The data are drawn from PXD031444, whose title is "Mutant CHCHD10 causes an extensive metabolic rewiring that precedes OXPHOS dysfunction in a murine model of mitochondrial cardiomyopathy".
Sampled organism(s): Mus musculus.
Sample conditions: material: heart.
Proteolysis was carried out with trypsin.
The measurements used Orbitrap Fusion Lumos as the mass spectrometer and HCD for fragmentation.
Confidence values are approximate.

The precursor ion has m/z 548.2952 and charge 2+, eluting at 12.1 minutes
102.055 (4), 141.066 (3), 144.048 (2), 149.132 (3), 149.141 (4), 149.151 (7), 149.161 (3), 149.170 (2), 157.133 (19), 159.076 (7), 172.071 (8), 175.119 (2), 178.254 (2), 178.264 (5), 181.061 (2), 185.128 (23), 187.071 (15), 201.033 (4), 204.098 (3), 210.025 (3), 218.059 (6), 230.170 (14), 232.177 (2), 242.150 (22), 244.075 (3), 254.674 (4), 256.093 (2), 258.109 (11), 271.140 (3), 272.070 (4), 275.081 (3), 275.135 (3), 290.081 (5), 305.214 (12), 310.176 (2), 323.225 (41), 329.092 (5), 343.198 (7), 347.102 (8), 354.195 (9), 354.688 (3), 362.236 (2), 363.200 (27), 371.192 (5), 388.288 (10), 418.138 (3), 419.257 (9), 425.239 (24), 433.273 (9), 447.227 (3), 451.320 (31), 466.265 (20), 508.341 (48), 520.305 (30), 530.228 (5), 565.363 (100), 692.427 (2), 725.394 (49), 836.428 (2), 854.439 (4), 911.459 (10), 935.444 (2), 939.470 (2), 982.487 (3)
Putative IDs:
* LAGEC[Carbamidomethyl]GGK[TMTpro]: 0.99
Calculated monoisotopic mass: 1094.5715 Da
Mass error: +4.0 ppm
Matched intensity: 63%
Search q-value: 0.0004
From protein: Delta-1-pyrroline-5-carboxylate dehydrogenase, mitochondrial (Aldh4a1, Q8CHT0)
Position in protein: 310-317
Neutral mass: 1094.576 Da
Interpreted peaks: 102.055 = imm E | 157.133 = a2+ | 159.076 = GE-CO internal | 185.128 = b2+ | 187.071 = GE internal | 218.059 = C[Carbamidomethyl]G internal | 242.150 = b3+ | 258.109 = AGE internal | 272.070 = EC[Carbamidomethyl]-H2O internal | 275.081 = C[Carbamidomethyl]GG internal | 290.081 = EC[Carbamidomethyl] internal | 305.214 = tag ion | 329.092 = GEC[Carbamidomethyl]-H2O internal | 343.198 = a4+ | 347.102 = GEC[Carbamidomethyl] internal | 354.688 = y4-NH3++ | 363.200 = y4++ | 371.192 = b4+ | 418.138 = AGEC[Carbamidomethyl] internal | 447.227 = y6-H2O++ | 451.320 = y1+ | 508.341 = y2+ | 565.363 = y3+ | 725.394 = y4+ | 836.428 = y5-H2O+ | 854.439 = y5+ | 911.459 = y6+ | 982.487 = y7+